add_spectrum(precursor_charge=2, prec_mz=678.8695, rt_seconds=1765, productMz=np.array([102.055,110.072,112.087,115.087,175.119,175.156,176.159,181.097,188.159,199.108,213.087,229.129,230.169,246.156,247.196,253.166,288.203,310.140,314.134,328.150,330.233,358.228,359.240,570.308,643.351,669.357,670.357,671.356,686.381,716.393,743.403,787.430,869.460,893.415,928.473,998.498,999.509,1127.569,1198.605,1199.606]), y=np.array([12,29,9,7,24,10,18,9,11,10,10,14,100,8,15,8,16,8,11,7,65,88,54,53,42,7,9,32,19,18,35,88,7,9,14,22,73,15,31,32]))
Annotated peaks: 230.169 [intact tag], 787.430 [y7], 358.228 [b1], 999.509 [y9], 330.233 [a1], 359.240 [y3], 570.308 [b3], 671.356 [b4], 998.498 [b7], 686.381 [y6], 229.129 [y2-NH3], 102.055 [imm. E], 314.134 [PDT internal], 199.108 [TP internal], 213.087 [PD internal], 181.097 [TP-H2O internal], 112.087 [imm. R-NH3], 670.357 [precursor-NH3(2+)], 246.156 [y2], 310.140 [PTE-H2O internal], 669.357 [y6-NH3], 328.150 [PTE internal], 869.460 [b6]
Best match: (tmt)-QPDTPTELRA [firm]
Modifications: a TMT 6/10/11-plex tag on the N-terminus
Elemental formula: C55[13C]4H98N15[15N]O20
Calculated monoisotopic mass: 1355.7248 Da
Explained intensity: 68%
Cleavages seen: 6 of 9
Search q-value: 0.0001
Protein's organism: Homo sapiens

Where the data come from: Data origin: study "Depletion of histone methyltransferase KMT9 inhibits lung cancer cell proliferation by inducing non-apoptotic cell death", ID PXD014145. The sample comes from Homo sapiens. Sample details: strain: A549; material: cells; time: 3 days after transfection; medium: DMEM with 10% fetal calf serum; mixed conditions: siControl and siKMT9alpha knock-down, 4 replicates each. Protease for the digest: trypsin. Fragmentation: HCD; instrument: Q Exactive.